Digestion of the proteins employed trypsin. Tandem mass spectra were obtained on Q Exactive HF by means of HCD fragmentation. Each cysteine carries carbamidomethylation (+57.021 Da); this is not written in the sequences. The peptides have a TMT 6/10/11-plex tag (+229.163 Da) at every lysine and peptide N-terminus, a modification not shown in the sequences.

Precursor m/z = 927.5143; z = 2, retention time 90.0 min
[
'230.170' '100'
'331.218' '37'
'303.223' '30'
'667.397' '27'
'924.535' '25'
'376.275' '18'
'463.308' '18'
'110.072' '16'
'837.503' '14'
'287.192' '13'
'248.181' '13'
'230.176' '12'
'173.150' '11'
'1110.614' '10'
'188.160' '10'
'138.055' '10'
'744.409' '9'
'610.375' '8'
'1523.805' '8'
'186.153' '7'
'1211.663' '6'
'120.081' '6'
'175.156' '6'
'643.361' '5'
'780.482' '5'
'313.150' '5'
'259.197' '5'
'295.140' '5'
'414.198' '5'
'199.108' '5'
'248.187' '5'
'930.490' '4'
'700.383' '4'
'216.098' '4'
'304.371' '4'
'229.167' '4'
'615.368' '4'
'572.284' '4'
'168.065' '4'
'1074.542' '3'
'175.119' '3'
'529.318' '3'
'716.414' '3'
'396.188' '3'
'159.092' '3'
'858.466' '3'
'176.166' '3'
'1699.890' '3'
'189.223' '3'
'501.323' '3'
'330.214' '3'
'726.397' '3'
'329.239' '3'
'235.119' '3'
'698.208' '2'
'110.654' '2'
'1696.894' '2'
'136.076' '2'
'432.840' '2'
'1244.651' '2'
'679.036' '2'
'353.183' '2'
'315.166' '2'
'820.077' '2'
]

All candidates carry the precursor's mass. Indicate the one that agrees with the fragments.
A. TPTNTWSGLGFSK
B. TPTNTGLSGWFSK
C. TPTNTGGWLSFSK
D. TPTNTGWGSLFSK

A
Matched b and y ions by option: 17 for A, 11 for B, 12 for C and 11 for D.

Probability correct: 99%
Assigned peaks: 120.081 -> imm(F), 159.092 -> imm(W), 199.108 -> internal PT, 216.098 -> internal TN, 230.170 -> intact tag, 295.140 -> internal PTN-18, 303.223 -> a1, 313.150 -> internal PTN, 315.166 -> internal SGLG, 331.218 -> b1, 376.275 -> y1, 414.198 -> internal PTNT, 463.308 -> y2, 501.323 -> a3, 529.318 -> b3, 610.375 -> y3, 615.368 -> a4, 643.361 -> b4, 667.397 -> y4, 716.414 -> a5, 726.397 -> b5-18, 744.409 -> b5, 780.482 -> y5, 837.503 -> y6, 924.535 -> y7, 930.490 -> b6, 1074.542 -> b8, 1110.614 -> y8, 1211.663 -> y9, 1244.651 -> b10, 1523.805 -> y12